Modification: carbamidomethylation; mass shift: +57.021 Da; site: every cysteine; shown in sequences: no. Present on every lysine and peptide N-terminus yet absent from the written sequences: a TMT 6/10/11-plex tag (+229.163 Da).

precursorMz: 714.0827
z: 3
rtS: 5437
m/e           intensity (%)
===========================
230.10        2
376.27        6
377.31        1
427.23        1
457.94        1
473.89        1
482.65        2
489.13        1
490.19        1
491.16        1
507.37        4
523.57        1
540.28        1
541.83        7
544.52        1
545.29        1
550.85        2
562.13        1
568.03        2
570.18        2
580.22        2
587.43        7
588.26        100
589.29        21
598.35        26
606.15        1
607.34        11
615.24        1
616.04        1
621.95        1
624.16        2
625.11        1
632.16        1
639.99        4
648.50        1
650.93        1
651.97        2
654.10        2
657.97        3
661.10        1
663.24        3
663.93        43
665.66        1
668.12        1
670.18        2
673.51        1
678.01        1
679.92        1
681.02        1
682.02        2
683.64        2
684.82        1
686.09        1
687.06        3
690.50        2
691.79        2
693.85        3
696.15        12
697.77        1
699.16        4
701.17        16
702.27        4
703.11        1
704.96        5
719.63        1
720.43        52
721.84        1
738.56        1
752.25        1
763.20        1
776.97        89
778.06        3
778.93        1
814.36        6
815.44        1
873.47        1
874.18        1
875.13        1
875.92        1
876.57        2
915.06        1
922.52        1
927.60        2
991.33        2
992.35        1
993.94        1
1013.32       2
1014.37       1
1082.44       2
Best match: DPPDPYVSLLLLPDK (99%)
Calculated monoisotopic mass: 2139.2233 Da; Precursor mass error: +1.4 ppm; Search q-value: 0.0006; Source protein: Extended synaptotagmin-1 (ESYT1, Q9BSJ8); Protein positions: 1004-1018; Species: Homo sapiens; Measured neutral mass: 2139.226 Da; Order not fixed by the main ion series: D1-V7, P13-D14
Peak annotations: {"y1": 376.27, "y1+i": 377.31, "b7^2": 507.37, "b8-H2O^2": 541.83, "b8^2": 550.85, "y3": 588.26, "y3+i": 589.29, "b9-H2O^2": 598.35, "b9^2": 607.34, "b10^2": 663.93, "y4": 701.17, "y4+i": 702.27, "b11^2": 720.43, "b12^2": 776.97, "y5": 814.36, "y5+i": 815.44, "y6": 927.60, "b7": 1013.32, "b7+i": 1014.37}

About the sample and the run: The sample was taken from Homo sapiens. The sample: material: cells (streptavidin-enriched proximity-labeled proteins); genotype: doxycycline-inducible AT1R-APEX overexpression; extract: biotin-streptavidin enrichment; method: TMT multiplexed labeling, Orbitrap. Peptides were generated by digestion with trypsin. Spectra were acquired by CID fragmentation. The fragment scans are low resolution (about ±0.5 m/z).